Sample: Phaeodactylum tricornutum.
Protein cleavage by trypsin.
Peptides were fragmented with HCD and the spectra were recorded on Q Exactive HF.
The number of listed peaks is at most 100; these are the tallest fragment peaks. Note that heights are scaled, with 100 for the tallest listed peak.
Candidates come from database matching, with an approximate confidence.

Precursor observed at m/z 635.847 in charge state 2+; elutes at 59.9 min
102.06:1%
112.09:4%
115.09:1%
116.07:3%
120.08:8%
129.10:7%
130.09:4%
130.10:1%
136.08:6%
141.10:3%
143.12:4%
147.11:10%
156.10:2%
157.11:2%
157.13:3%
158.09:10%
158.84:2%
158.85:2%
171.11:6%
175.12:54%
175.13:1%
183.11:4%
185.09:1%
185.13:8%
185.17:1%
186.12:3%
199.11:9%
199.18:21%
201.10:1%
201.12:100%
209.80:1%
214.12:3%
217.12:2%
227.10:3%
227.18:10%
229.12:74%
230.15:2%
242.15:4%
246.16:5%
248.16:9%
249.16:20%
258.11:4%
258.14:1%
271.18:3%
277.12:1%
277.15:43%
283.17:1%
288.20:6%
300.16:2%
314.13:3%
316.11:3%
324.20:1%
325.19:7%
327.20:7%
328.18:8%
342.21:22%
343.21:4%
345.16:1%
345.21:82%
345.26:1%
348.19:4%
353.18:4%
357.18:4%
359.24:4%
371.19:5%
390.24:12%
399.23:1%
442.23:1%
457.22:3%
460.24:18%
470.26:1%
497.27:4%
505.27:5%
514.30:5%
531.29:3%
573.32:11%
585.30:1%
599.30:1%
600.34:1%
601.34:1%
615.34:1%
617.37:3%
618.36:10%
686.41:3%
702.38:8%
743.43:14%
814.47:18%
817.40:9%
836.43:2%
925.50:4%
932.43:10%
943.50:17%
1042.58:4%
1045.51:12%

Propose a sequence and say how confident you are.
1. DLVEAGIIDPTK, 99%

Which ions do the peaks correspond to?
147.11: y1
248.16: y2
345.21: y3
460.24: y4
573.32: y5
686.41: y6
743.43: y7
814.47: y8
943.50: y9
1042.58: y10
229.12: b2
328.18: b3
457.22: b4
585.30: b6
129.10: y1-H2O
130.09: y1-NH3
230.15: y2-H2O
327.20: y3-H2O
442.23: y4-H2O
399.23: y8-NH3++
925.50: y9-H2O
201.12: a2
143.12: int. GI-CO
171.11: int. GI
199.11: int. PT
199.18: int. II-CO
227.18: int. II
242.15: int. AGI
258.11: int. EAG
300.16: int. VEA
314.13: int. DPT
357.18: int. VEAG
371.19: int. EAGI
102.06: imm E

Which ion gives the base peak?
m/z 201.12 = a2; the first 2 residues (DL), charge 1+, minus CO.

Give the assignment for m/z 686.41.
m/z 686.41 is due to y6, that is, the last 6 residues (IIDPTK), charge 1+.

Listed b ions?
b2, b3, b4 and b6.

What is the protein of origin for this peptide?
Mitochondria-targeted chaperonin (CPN60_1, B7FQ72), residues 516 to 527.